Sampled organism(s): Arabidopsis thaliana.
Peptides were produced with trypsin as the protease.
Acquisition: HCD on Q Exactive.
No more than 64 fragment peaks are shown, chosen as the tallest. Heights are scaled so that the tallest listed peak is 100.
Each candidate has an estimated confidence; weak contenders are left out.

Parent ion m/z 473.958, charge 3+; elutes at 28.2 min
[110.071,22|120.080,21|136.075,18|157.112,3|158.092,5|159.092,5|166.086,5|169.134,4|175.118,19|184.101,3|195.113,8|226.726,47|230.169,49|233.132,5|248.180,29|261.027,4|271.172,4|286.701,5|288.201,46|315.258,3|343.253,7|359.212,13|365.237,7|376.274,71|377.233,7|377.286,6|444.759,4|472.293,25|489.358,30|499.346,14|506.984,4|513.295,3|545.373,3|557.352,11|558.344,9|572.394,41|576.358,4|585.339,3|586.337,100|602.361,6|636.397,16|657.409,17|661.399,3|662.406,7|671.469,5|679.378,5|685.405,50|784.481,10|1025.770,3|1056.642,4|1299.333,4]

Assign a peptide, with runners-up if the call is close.
(+229.16)-ELNVVM(+15.99)IK(+229.16), firm

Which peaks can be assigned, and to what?
| m/z | ion |
|---|---|
| 586.337 | b3 |
| 376.274 | y1 |
| 685.405 | b4 |
| 230.169 | intact tag |
| 572.394 | y3-CH4SO |
| 489.358 | y2 |
| 472.293 | b2 |
| 657.409 | a4 |
| 636.397 | y3 |
| 359.212 | b1 |
| 784.481 | b5 |
| 558.344 | a3 |
| 671.469 | y4-CH4SO |

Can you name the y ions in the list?
y1, y2 and y3.

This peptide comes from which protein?
Large ribosomal subunit protein uL3c (RPL3A, Q9SKX4), residues 238 to 245 (not unique: other genes encoding it, 1).